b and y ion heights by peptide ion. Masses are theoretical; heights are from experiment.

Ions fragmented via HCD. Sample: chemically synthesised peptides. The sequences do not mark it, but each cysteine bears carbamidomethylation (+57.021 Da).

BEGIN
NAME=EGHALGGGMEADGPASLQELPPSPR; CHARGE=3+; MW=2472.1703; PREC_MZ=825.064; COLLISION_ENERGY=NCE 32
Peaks
175.119;2 y1
228.632;2 y4²⁺
272.172;7 y2
277.158;15 y5²⁺
324.130;3 b3
359.204;3 y3
395.167;6 b4
456.257;11 y4
470.203;2 b10²⁺
508.251;8 b5
553.309;100 y5
565.273;3 b6
591.746;2 b13²⁺
622.294;3 b7
640.272;2 b14²⁺
666.393;15 y6
679.316;5 b8
719.307;2 b16²⁺
795.436;15 y7
810.356;6 b9
904.399;3 b19²⁺
923.495;21 y8
939.399;8 b10
1010.436;6 b11
1036.579;8 y9
1123.611;10 y10
1125.463;7 b12
1182.484;14 b13
1194.648;1 y11
1291.700;4 y12
1348.722;2 y13
1350.574;4 b15
1437.606;2 b16
1463.749;2 y14
1550.690;1 b17
1920.876;1 b20
END

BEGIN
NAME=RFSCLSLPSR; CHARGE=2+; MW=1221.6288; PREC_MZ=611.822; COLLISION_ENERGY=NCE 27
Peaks
175.119;69 y1
359.204;21 y3
472.288;7 y4
551.240;5 b4
559.320;9 y5
664.324;13 b5
672.404;11 y6
751.356;16 b6
864.440;100 b7
919.467;13 y8
1048.524;36 b9
1066.535;46 y9
END

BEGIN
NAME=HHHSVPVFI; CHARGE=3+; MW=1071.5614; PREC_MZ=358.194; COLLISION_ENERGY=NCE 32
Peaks
132.102;99 y1
250.112;38 b4²⁺
275.125;83 b2
279.170;16 y2
299.646;53 b5²⁺
348.172;58 b6²⁺
412.184;21 b3
499.216;25 b4
598.284;100 b5
794.406;11 b7
END

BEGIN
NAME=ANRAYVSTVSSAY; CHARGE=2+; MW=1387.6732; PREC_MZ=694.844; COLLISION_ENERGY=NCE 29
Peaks
182.081;87 y1
253.118;66 y2
338.182;4 b6²⁺
340.150;11 y3
342.188;5 b3
413.226;10 b4
427.182;16 y4
432.222;32 b8²⁺
481.756;21 b9²⁺
525.272;22 b10²⁺
576.289;28 b5
675.357;78 b6
762.389;32 b7
863.437;100 b8
962.505;90 b9
1049.537;45 b10
1136.569;40 b11
1207.607;29 b12
END

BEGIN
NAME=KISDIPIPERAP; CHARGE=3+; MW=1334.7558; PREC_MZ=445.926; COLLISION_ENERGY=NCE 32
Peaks
116.071;8 y1
187.108;1 y2
236.629;1 y4²⁺
242.186;1 b2
279.168;1 b5²⁺
285.156;30 y5²⁺
327.695;2 b6²⁺
329.218;1 b3
343.209;5 y3
444.245;9 b4
446.766;1 y8²⁺
472.251;11 y4
557.329;69 b5
569.304;100 y5
654.382;6 b6
682.388;2 y6
767.466;2 b7
779.441;1 y7
END

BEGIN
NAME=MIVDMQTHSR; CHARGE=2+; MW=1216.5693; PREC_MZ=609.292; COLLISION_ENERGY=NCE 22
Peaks
175.119;8 y1
245.132;57 b2
262.151;13 y2
344.200;14 b3
437.695;17 y7²⁺
459.227;19 b4
487.230;88 y8²⁺
500.258;14 y4
543.772;10 y9²⁺
628.316;20 y5
759.357;23 y6
874.384;53 y7
956.433;13 b8
973.452;100 y8
END

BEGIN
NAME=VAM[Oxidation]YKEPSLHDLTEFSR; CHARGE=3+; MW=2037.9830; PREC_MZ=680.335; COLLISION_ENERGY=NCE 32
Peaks
171.113;40 b2
175.119;30 y1
262.151;7 y2
318.148;30 b3
320.158;2 y5²⁺
409.219;19 y3
481.212;4 b4
502.743;69 y8²⁺
538.262;18 y4
586.792;6 b10²⁺
602.801;6 y10²⁺
609.307;4 b5
639.310;54 y5
644.306;21 b11²⁺
651.328;82 y11²⁺
700.848;4 b12²⁺
715.849;10 y12²⁺
738.349;13 b6
752.394;59 y6
779.897;27 y13²⁺
835.402;5 b7
861.428;26 y14²⁺
867.421;100 y7
889.427;17 b15²⁺
922.434;5 b8
934.946;12 y15²⁺
970.465;5 y16²⁺
1004.480;33 y8
1035.518;12 b9
1117.564;8 y9
1204.596;6 y10
1301.648;30 y11
1430.691;4 y12
END

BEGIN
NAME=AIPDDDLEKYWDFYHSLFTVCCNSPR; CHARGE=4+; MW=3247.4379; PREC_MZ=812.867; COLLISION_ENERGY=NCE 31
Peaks
175.119;16 y1
185.128;46 b2
272.172;19 y2
282.181;10 b3
359.204;15 y3
397.158;25 y6²⁺
473.247;16 y4
633.277;49 y5
739.337;20 y12²⁺
740.346;7 b7
793.308;100 y6
892.376;33 y7
894.403;17 y14²⁺
951.420;11 y22³⁺
954.926;10 b15²⁺
993.424;41 y8
1022.113;93 y24³⁺
1044.956;11 y16²⁺
1126.488;13 y17²⁺
1140.492;37 y9
1253.577;13 y10
1340.609;23 y11
END

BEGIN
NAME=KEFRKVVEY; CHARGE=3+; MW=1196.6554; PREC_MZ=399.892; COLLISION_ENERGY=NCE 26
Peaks
182.081;100 y1
258.145;1 b2
281.161;1 b4²⁺
311.124;1 y2
345.208;1 b5²⁺
394.742;4 b6²⁺
444.277;9 b7²⁺
470.766;3 y7²⁺
508.798;22 b8²⁺
535.287;5 y8²⁺
561.314;1 b4
689.409;1 b5
788.478;1 b6
887.546;1 b7
END